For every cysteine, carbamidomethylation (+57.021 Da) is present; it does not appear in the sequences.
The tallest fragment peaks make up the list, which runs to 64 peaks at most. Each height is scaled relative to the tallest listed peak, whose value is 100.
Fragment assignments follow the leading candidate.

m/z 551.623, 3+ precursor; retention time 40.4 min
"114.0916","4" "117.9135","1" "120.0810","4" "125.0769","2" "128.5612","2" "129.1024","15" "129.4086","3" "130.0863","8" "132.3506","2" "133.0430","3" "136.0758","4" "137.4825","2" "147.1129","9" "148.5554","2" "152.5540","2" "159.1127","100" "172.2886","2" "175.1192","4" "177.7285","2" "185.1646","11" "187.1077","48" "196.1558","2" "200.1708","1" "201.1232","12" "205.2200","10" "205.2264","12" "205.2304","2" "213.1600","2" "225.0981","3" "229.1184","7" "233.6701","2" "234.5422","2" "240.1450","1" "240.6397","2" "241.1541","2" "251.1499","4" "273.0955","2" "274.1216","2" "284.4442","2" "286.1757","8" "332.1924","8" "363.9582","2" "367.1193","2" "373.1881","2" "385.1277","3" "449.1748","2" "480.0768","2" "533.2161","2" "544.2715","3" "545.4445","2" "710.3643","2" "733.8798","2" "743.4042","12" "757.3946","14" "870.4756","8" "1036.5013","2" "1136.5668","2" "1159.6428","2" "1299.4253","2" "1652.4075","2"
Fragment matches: 129.1024 is y1-H2O | 130.0863 is y1-NH3 | 133.0430 is imm. C(cam) | 147.1129 is y1 | 159.1127 is a2 | 185.1646 is int. VL-CO | 187.1077 is b2 | 213.1600 is int. VL | 225.0981 is int. SH | 251.1499 is int. HL | 274.1216 is int. LC | 286.1757 is b3 | 332.1924 is y3 | 367.1193 is int. CSH-H2O | 373.1881 is int. VLC | 385.1277 is int. CSH | 544.2715 is y5 | 733.8798 is y13 2+ | 757.3946 is y7 | 870.4756 is y8
Match: SVVLCSHLGRPN(deam)GQK
Conf.: almost certain
Alternative assignments: none found
PTMs: deamidation on N12; Elemental formula: C69H117N23O22S; Calculated mass: 1651.8464 Da; Share of listed intensity explained: 67%; Backbone bonds with an ion: 7 of 14; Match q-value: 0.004; Order taken from the database: S1-V2, L4-H7, G9-R10, P11-N12, G13-Q14

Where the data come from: The proteins had been digested by trypsin. Mass spectrometer used: Q Exactive.